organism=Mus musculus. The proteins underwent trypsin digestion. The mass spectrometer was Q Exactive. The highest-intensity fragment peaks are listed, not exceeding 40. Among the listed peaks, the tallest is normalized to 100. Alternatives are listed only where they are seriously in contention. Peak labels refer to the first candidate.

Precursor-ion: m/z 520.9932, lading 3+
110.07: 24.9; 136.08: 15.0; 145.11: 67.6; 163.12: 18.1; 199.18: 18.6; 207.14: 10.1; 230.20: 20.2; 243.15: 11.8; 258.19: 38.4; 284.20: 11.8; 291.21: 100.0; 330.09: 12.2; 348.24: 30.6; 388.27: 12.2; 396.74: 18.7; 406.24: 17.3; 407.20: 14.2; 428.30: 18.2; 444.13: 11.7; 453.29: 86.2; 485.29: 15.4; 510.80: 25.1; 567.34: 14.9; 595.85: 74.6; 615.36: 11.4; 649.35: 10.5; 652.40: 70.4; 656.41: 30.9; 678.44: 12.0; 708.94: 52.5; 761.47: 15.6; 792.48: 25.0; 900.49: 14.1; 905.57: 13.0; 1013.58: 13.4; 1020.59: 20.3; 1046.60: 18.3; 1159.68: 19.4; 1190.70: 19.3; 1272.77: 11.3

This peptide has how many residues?
10 residues in total.

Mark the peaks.
291.21  y1
453.29  y5++
595.85  y8++
652.40  y9++
145.11  whole tag
258.19  b1
656.41  b5
510.80  y6++
792.48  y4
1020.59  y6
230.20  a1
1190.70  y8
396.74  y4++
428.30  b3
406.24  y2
567.34  y7++
905.57  y5
678.44  y3
284.20  int. IGI
615.36  int. DINK(itraq4)

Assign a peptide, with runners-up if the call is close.
(itraq4)-IIGIDINK(itraq4)DK(itraq4) [very high]

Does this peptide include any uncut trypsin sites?
1 missed, following K8.

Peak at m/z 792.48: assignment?
The ion observed at m/z 792.48 is y4. It represents the last 4 residues (NKDK), charge 1+.